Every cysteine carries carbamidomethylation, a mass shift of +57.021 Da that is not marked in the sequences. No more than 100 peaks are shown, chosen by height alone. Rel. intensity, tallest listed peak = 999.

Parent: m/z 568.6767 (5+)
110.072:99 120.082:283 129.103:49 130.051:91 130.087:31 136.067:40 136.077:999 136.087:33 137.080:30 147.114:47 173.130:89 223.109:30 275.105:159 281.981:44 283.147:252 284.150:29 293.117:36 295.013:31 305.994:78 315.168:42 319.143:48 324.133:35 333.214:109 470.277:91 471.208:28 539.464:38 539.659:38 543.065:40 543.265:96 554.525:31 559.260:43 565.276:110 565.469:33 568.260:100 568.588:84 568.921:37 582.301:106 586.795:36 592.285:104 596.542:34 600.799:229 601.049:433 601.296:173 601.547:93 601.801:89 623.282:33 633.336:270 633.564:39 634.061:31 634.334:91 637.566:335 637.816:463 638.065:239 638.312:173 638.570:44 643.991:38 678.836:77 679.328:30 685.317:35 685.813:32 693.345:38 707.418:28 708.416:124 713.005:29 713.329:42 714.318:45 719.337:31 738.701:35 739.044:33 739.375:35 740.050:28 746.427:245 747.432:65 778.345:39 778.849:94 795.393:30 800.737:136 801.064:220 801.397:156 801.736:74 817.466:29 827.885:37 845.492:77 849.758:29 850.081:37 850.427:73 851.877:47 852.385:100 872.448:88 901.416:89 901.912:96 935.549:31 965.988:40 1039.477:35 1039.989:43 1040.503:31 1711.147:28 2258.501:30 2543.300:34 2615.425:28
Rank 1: [+42.0106]-SYFGEHFWGEKNHGFEVLYHSVK - 99%
Elemental formula: C135H179N33O36; Matched intensity: 41%
Peaks accounted for: 147.114 = y1 | 333.214 = y3 | 470.277 = y4 | 633.336 = y5 | 746.427 = y6 | 845.492 = y7 | 872.448 = y15++ | 643.991 = y16+++ | 738.701 = y18+++ | 800.737 = y20+++ | 849.758 = y21+++ | 130.051 = b1 | 293.117 = b2 | 129.103 = y1-H2O | 130.087 = y1-NH3 | 275.105 = b2-H2O | 565.276 = precursor-NH3^5 | 315.168 = GEK internal | 324.133 = GEH internal | 110.072 = imm. H | 120.082 = imm. F | 136.077 = imm. Y | 137.080 = imm. Y iso1 | 634.334 = y5 iso1 | 747.432 = y6 iso1 | 801.064 = y20+++ iso1 | 801.397 = y20+++ iso2 | 801.736 = y20+++ iso3

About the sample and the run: The sample was prepared from Homo sapiens. Protein digestion was performed with trypsin. The data were collected using HCD fragmentation.